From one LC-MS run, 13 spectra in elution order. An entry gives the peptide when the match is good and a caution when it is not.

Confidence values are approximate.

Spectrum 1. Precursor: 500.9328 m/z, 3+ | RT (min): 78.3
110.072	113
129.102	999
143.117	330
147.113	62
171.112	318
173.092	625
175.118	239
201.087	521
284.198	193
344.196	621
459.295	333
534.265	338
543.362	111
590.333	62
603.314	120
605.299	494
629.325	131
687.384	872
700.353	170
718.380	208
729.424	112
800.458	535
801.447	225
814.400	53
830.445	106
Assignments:
147.113,y1
459.295,y4
590.333,y5
687.384,y6
344.196,y6 2+
629.325,b6
700.353,b7
814.400,b8
129.102,y1-H2O
Plausible peptides:
#1 IKGSNEANPMAQLK (90%)
Precursor mass error: -0.0 ppm | Stretches of unproven order: I1-E6, A11-L13

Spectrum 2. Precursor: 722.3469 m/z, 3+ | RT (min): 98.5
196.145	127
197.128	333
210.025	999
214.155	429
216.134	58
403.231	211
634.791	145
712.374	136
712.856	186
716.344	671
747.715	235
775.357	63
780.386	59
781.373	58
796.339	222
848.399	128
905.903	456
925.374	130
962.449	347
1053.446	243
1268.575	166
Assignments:
403.231,y4
796.339,y7
925.374,y8
1053.446,y9
1268.575,y11
634.791,y11 2+
848.399,y15 2+
905.903,y16 2+
962.449,y17 2+
775.357,y14-NH3 2+
780.386,b7-H2O
781.373,b7-NH3
214.155,a2
716.344,precursor-H2O 3+
216.134,int(SK)
Plausible peptides:
#1 QLIDEQAVSKQEYDDANAK (90%)
Precursor mass error: -4.4 ppm | Stretches of unproven order: Q1-L2, E5-V8, S9-K10, Y13-D15, A16-K19

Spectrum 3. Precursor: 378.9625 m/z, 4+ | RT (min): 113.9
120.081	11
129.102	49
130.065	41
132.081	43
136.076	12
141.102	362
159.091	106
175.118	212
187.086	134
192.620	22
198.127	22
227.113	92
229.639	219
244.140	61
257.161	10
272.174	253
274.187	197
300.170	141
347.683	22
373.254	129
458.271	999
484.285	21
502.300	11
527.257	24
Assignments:
175.118,y1
274.187,y2
373.254,y3
502.300,y4
244.140,b2
527.257,b5
257.161,y2-NH3
484.285,y4-H2O
227.113,b2-NH3
159.091,Imm-W
Plausible peptides:
#1 SRPADKWLGEVVR (99%)
Precursor mass error: +0.0 ppm | Stretches of unproven order: S1-R2, P3-D5, K6-G9

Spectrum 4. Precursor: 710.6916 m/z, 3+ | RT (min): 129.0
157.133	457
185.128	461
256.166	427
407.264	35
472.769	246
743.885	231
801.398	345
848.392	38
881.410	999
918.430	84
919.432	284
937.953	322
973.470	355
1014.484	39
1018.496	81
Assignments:
472.769,y9 2+
743.885,y14 2+
801.398,y15 2+
881.410,y16 2+
937.953,y17 2+
973.470,y18 2+
185.128,b2
256.166,b3
919.432,b18-NH3 2+
157.133,a2
Plausible peptides:
#1 ALAIC(cam)DANELDGRPSALSTR (90%)
Precursor mass error: -0.3 ppm | Stretches of unproven order: A1-L2, A7-D11, G12-R20

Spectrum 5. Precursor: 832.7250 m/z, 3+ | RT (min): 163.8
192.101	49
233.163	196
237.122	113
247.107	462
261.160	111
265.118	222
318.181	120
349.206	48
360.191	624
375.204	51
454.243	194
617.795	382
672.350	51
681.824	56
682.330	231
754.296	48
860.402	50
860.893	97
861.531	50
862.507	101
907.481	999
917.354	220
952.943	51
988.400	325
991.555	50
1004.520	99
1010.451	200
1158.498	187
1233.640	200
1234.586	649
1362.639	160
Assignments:
682.330,y6
907.481,y8
454.243,y8 2+
1234.586,y11
617.795,y11 2+
1362.639,y13
681.824,y13 2+
860.402,y16 2+
952.943,y18 2+
1010.451,y19 2+
265.118,b2
247.107,b2-H2O
360.191,b3-H2O
237.122,a2
Plausible peptides:
#1 YTLVDGQGNWGAPDDPKSFAAMR (90%)
Precursor mass error: -0.3 ppm | Stretches of unproven order: Y1-T2, L3-V4, G6-Q7, G8-W10, G11-A12, P13-D15, P16-K17, S18-R23

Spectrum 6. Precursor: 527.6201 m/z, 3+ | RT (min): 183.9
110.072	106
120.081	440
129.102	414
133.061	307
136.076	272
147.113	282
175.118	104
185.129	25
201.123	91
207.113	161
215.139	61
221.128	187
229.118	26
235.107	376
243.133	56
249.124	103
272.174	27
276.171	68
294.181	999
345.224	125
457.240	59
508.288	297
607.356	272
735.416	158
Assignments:
175.118,y1
345.224,y3
508.288,y4
607.356,y5
735.416,y6
249.124,b2
221.128,a2
120.081,Imm-F
136.076,Imm-Y
Plausible peptides:
#1 TFLEQNLQVYGLR (99%)
Precursor mass error: +1.7 ppm | Stretches of unproven order: T1-F2, L3-L7, G11-L12

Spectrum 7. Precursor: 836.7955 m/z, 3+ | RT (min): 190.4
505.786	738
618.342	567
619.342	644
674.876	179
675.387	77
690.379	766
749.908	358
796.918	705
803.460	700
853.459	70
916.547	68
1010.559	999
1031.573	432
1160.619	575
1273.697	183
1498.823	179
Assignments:
619.342,y6
690.379,y7
803.460,y8
916.547,y9
1031.573,y10
1160.619,y11
1273.697,y12
1498.823,y15
749.908,y15 2+
1010.559,b9
505.786,b9 2+
618.342,b12 2+
796.918,b15 2+
853.459,b16 2+
Plausible peptides:
#1 RALKLESPDPGALEDILASGQSLK (90%)
Precursor mass error: +2.1 ppm | Stretches of unproven order: R1-D9, P10-A12, S19-K24

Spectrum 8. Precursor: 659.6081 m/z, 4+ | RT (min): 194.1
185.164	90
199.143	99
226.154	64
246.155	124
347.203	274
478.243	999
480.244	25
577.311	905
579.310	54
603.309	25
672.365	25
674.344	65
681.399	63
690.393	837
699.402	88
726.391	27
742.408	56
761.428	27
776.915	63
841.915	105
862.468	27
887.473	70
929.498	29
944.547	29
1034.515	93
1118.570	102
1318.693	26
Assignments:
246.155,y2
347.203,y3
478.243,y4
577.311,y5
690.393,y6
761.428,y7
699.402,b6
862.468,b7
1034.515,b9
887.473,b16 2+
681.399,b6-H2O
480.244,b8-H2O 2+
Plausible peptides:
#1 ETLKNLYDGVAIKDVNTALVMTAR (45%)
#2 ETLKNLYDGVALKDVNTALVMTAR (45%)
The I/L forms fit the peaks equally well.

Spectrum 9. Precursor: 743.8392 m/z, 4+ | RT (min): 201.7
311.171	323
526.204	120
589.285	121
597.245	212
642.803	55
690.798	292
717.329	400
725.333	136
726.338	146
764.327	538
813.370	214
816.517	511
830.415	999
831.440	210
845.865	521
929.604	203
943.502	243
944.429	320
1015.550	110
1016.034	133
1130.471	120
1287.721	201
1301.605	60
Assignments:
589.285,y4
726.338,y5
813.370,y6
944.429,y7
690.798,y10 2+
764.327,y11 2+
845.865,y12 2+
311.171,b3
Plausible peptides:
#1 NPVITLSEENGQYFSYWMSHHYNR (90%)
Precursor mass error: -2.4 ppm | Stretches of unproven order: N1-V3, I4-Q12, S15-W17, H21-R24

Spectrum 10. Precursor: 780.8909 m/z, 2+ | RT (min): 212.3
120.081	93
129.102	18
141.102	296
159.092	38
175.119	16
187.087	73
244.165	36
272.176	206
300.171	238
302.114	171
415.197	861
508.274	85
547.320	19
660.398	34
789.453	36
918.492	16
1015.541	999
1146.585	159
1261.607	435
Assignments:
175.119,y1
547.320,y5
660.398,y6
789.453,y7
918.492,y8
1015.541,y9
508.274,y9 2+
1146.585,y10
1261.607,y11
300.171,b2
415.197,b3
272.176,a2
302.114,int(WD)
159.092,Imm-W
Plausible peptides:
#1 LWDMPEELSTALR (99%)
Precursor mass error: +1.2 ppm | Stretches of unproven order: L1-W2, S9-L12

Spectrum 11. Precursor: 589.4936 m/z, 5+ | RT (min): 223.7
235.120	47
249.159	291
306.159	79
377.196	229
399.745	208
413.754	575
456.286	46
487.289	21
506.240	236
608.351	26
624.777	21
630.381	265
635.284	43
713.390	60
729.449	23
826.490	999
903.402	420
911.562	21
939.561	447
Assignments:
306.159,y2
377.196,y3
506.240,y4
635.284,y5
624.777,y10 2+
249.159,b6 3+
487.289,b8 2+
608.351,b10 2+
Plausible peptides:
#1 KLFKEVLDLEFGEFPHMTFEEAMR (90%)
Precursor mass error: -1.0 ppm | Stretches of unproven order: K1-V6, L7-D8, L9-E10, F11-F14, P15-F19, M23-R24

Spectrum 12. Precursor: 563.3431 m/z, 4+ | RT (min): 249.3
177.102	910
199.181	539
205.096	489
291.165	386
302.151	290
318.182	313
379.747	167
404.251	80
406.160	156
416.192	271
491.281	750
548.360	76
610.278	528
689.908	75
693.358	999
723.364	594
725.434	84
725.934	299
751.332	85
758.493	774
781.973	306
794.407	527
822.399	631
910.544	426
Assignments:
548.360,y4
758.493,y6
379.747,y6 2+
689.908,y11 2+
725.434,y12 2+
781.973,y13 2+
910.544,y16 2+
205.096,b2
318.182,b3
177.102,a2
Plausible peptides:
#1 GFLIGSIIAHQLNKPLILFR (90%)
Precursor mass error: +0.9 ppm | Stretches of unproven order: G1-F2, G5-I7, H10-K14, P15-L16, I17-R20
Apparently also in the isolation window: ITFEEMLEMASLGSK/3 at m/z 562.61, with y3 291.165, y4 404.251, y5 491.281, y7 693.358, b6 751.332, y8 822.399

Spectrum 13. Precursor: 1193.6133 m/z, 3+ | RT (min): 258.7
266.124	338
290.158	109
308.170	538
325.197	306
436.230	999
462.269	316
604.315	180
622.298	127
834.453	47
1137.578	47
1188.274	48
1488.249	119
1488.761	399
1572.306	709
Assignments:
462.269,y4
622.298,y5
834.453,y7
1488.249,y28 2+
1572.306,y30 2+
308.170,b3
436.230,b4
604.315,b6
290.158,b3-H2O
266.124,int(HQ)
1488.761,y28 2+ iso1
Plausible peptides:
#1 GIHQPAPSFADQAGGNDLLETGIKVIDLVC(cam)PFAK (60%)

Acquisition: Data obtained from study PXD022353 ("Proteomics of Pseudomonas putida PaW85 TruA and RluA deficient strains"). Organism of origin: Pseudomonas putida KT2440. Experimental condition: strain: PaW85 (KT2440 isogenic); material: whole cells; genotype: rluA deletion; medium: M9 glucose + casamino acids; time: mid-log phase. The peptides result from digestion with trypsin. Spectra were acquired on LTQ Orbitrap XL.